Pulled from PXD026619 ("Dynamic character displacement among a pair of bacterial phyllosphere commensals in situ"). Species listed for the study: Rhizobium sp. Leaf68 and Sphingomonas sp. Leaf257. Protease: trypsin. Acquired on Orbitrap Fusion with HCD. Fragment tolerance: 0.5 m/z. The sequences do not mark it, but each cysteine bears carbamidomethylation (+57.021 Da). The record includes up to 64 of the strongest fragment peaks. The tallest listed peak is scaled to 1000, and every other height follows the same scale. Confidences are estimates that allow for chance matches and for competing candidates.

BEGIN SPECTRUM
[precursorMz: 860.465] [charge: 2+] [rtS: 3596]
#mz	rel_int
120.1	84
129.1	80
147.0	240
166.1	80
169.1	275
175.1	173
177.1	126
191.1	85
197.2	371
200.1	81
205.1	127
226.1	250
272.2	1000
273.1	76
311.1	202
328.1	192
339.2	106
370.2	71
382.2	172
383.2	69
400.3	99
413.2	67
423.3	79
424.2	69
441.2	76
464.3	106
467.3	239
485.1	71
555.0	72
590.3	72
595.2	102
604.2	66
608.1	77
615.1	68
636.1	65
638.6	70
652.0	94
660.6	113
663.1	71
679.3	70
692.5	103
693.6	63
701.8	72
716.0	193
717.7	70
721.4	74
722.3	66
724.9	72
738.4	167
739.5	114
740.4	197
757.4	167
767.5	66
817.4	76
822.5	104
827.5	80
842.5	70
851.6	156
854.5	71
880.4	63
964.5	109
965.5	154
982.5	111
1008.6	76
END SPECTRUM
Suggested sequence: QAQLGKMPQPQLQPVG
Posterior probability: 99%
Chemical formula: C75H126N22O22S
Backbone bonds with an ion: 9 of 15
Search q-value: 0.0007
Observed mass: 1718.915 Da
Fragment matches: 175.1 y2 | 200.1 b2 | 272.2 y3 | 311.1 b3-NH3 | 328.1 b3 | 382.2 y4-H2O | 400.3 y4 | 413.2 a4 | 423.3 b4-H2O | 441.2 b4 | 721.4 y7-NH3 | 738.4 y7 | 740.4 b7-NH3 | 757.4 b7 | 851.6 precursor-H2O++ | 854.5 b8 | 964.5 b9-H2O | 965.5 b9-NH3 | 982.5 b9